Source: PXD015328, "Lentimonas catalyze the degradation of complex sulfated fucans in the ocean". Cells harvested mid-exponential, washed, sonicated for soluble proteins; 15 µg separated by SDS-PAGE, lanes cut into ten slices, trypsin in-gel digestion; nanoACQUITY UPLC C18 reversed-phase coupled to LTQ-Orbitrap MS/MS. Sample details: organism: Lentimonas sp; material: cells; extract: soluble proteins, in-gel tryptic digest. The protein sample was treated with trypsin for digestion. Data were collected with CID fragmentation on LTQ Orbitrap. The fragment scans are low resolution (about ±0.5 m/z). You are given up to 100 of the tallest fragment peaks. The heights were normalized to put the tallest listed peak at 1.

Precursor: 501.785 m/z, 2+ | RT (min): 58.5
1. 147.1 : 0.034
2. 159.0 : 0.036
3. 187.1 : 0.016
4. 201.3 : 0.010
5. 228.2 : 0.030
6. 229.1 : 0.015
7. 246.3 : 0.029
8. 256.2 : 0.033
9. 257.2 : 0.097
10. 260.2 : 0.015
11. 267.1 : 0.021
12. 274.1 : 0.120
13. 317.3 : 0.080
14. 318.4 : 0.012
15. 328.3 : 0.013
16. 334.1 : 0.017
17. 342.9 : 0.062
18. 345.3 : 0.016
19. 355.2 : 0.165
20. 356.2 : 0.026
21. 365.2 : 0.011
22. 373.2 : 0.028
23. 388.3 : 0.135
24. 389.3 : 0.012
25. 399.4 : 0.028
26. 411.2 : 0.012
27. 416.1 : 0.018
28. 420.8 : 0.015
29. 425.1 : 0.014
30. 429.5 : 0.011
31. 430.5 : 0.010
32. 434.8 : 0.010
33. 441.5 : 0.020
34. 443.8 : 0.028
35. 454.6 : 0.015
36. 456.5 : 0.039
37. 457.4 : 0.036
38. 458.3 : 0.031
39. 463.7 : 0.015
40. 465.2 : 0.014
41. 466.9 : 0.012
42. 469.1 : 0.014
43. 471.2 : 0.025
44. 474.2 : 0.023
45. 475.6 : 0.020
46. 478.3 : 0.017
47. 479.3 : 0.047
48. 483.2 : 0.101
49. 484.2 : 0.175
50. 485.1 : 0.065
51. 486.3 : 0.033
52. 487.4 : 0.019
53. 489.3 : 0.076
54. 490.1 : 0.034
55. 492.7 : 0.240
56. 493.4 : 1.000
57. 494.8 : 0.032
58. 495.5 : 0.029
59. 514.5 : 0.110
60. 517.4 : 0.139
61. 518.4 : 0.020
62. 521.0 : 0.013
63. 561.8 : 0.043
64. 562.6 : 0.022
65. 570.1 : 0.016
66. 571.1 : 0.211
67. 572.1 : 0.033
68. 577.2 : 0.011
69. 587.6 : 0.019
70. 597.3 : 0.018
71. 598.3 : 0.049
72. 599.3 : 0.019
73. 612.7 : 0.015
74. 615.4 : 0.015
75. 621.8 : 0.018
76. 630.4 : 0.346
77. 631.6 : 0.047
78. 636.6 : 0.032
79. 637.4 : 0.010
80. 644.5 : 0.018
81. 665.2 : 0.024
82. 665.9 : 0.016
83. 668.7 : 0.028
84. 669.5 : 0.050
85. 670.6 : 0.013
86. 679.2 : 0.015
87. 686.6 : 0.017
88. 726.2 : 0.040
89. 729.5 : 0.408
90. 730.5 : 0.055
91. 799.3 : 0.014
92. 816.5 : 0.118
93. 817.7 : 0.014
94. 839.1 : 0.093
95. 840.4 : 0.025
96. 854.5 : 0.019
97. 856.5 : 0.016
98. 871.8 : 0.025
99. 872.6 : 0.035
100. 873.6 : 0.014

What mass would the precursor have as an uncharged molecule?
Mass (neutral) 1001.555 Da, computed as (m/z − 1.00728) × 2.

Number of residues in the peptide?
Number of residues: 9.

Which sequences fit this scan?
WSVIEAGLK 0.99

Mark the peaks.
- 317.3: y3
- 388.3: y4
- 517.4: y5
- 630.4: y6
- 729.5: y7
- 816.5: y8
- 274.1: b2
- 373.2: b3
- 256.2: b2-H2O
- 257.2: b2-NH3
- 355.2: b3-H2O
- 246.3: a2
- 492.7: parent-H2O++
- 356.2: b3-H2O iso1
- 389.3: y4 iso1
- 518.4: y5 iso1
- 631.6: y6 iso1
- 730.5: y7 iso1

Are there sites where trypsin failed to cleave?
No.